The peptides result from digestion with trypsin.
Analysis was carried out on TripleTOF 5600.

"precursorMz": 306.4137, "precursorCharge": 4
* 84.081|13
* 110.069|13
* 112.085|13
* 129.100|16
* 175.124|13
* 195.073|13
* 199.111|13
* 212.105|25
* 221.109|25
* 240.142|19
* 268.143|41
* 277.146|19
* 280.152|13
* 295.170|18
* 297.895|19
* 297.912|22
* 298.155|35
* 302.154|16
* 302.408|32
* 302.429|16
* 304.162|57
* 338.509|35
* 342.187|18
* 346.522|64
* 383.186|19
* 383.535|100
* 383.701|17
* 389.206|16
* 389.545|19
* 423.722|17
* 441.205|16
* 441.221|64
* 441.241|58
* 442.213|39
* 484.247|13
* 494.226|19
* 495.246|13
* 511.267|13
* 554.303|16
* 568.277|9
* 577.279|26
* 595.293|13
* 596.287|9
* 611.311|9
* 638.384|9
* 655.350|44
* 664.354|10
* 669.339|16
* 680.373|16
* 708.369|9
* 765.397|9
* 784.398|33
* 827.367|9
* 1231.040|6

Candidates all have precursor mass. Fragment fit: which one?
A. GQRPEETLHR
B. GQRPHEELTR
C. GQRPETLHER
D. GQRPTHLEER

GQRPETLHER, option C.

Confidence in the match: confident
Labelled peaks: Imm-H (110.069) | Imm-R-NH3 (112.085) | y3-H2O++ (212.105) | precursor-NH3++++ (302.154) | y2+ (304.162) | b3+ (342.187) | y8+++ (346.522) | y6-H2O++ (383.701) | y9+++ (389.206) | y9+++ iso1 (389.545) | y3+ (441.221) | int. RPET (484.247) | y4+ (554.303) | b5+ (568.277) | y5+ (655.350) | b6+ (669.339) | b7-NH3+ (765.397) | y6+ (784.398)